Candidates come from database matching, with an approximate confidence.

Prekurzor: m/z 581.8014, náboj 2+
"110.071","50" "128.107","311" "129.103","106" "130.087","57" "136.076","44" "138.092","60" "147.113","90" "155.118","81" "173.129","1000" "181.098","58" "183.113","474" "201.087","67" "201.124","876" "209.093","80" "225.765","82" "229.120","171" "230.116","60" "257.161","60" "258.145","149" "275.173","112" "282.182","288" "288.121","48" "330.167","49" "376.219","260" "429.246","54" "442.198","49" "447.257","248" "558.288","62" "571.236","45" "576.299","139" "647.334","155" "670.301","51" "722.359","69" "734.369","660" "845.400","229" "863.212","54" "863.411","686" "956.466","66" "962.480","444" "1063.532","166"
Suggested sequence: VTVESAEATQK (very high, 99%)
Mods: none; Theoretical neutral mass: 1161.5877 Da; Intensity explained: 86%; Bond coverage: 10 of 10; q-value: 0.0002; Observed mass: 1161.588 Da; Residues the ladder does not order: none
Marked peaks:
"110.071","50"[none] "128.107","311"[none] "129.103","106"[y1-H2O] "130.087","57"[y1-NH3] "136.076","44"[none] "138.092","60"[none] "147.113","90"[y1] "155.118","81"[none] "173.129","1000"[a2] "181.098","58"[none] "183.113","474"[b2-H2O] "201.087","67"[internal AE] "201.124","876"[b2] "209.093","80"[none] "225.765","82"[none] "229.120","171"[internal VE] "230.116","60"[internal TQ] "257.161","60"[y2-H2O] "258.145","149"[y2-NH3] "275.173","112"[y2] "282.182","288"[b3-H2O] "288.121","48"[internal ESA] "330.167","49"[internal TVE] "376.219","260"[y3] "429.246","54"[y4-H2O] "442.198","49"[none] "447.257","248"[y4] "558.288","62"[y5-H2O] "571.236","45"[none] "576.299","139"[y5] "647.334","155"[y6] "670.301","51"[none] "722.359","69"[none] "734.369","660"[y7] "845.400","229"[y8-H2O] "863.212","54"[none] "863.411","686"[y8] "956.466","66"[none] "962.480","444"[y9] "1063.532","166"[y10]

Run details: The sample was digested using trypsin. Ion dissociation was performed by HCD.